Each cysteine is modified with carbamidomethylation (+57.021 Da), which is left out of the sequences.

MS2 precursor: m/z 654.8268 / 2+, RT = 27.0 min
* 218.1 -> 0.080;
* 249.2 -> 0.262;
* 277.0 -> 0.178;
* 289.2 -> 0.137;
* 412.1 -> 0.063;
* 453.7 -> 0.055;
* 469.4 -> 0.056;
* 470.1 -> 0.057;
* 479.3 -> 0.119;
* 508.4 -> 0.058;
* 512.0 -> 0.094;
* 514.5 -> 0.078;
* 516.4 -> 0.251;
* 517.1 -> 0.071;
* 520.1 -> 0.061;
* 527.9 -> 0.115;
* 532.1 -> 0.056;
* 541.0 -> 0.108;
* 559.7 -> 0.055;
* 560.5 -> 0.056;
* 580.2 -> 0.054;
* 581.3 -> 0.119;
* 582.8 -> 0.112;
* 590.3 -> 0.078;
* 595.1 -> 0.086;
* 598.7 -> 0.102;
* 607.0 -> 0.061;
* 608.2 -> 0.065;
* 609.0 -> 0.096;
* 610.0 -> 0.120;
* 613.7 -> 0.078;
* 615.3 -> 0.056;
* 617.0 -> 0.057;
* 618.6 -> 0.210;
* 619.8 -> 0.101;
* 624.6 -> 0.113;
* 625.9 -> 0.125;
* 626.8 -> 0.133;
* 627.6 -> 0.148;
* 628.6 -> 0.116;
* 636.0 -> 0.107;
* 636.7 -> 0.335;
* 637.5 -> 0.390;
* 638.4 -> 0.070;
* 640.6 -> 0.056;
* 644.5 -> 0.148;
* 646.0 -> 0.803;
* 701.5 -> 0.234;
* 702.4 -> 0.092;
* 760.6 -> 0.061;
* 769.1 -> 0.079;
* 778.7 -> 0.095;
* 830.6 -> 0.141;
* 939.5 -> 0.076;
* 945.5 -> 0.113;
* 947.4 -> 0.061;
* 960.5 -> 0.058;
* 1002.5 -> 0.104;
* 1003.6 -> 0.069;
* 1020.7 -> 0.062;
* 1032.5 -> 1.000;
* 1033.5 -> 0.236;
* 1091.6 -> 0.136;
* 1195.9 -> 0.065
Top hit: LYSDEGQNIAAK (prob. 99%)
Mods: none
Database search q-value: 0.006
Precursor neutral mass: 1307.639 Da
Specificity: one end was not made by the enzyme
Annotation: y2 (218.1); y3 (289.2); y5 (516.4); y6 (644.5); y7 (701.5); y8 (830.6); y9 (945.5); y10 (1032.5); b4 (479.3); b5 (608.2); b10 (1091.6); b5-H2O (590.3); b9-H2O (1002.5); a2 (249.2); parent-H2O^2+ (646.0); y7 M+1 (702.4); y10 M+1 (1033.5)

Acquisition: Proteolysis was carried out with trypsin. Measurements were performed with LTQ Orbitrap Elite as the instrument. Fragment m/z values are accurate only to about 0.5.